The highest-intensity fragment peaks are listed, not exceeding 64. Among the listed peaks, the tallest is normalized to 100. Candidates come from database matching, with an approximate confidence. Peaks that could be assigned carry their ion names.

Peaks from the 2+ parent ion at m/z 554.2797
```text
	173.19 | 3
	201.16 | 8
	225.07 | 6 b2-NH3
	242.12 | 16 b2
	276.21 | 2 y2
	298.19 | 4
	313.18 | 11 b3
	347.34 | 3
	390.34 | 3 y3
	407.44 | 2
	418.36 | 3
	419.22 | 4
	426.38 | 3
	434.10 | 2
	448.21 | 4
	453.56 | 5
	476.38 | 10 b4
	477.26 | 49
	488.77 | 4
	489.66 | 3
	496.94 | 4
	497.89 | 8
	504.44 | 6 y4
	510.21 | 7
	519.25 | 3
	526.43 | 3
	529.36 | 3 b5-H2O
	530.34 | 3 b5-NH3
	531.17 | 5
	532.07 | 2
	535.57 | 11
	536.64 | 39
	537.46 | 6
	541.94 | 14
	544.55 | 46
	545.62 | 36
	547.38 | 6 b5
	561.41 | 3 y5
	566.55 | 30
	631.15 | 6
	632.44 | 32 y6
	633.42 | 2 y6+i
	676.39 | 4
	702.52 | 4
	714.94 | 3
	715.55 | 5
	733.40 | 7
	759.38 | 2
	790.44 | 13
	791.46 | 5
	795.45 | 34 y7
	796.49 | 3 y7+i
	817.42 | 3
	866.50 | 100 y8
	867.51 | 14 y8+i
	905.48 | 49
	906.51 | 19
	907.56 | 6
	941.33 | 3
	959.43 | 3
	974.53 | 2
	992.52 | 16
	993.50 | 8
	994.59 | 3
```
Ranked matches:
  IQAYAGNNTR (confidence 0.99)
Molecular formula: C46H74N16O16 | Calculated mass: 1106.5469 Da | Precursor mass error: -1.8 ppm | Intensity explained: 35% | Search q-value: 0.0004 | Protein match: Cell division protein (BatF92_04180, A0A0N7I9H5) | Observed mass: 1106.545 Da | Order taken from the database: I1-Q2, T9-R10

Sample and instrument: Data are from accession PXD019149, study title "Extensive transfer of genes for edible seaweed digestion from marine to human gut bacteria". The sample was prepared from Bacteroides thetaiotaomicron. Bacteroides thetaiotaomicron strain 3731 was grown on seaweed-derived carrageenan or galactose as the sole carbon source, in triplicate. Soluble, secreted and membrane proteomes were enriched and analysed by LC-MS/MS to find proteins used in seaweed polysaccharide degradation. Sample conditions: strain: 3731. Proteins were digested with trypsin. The peptide ions were fragmented by CID; the mass spectrometer was LTQ Orbitrap Classic. Fragment masses are of low resolution, good to about 0.5 m/z.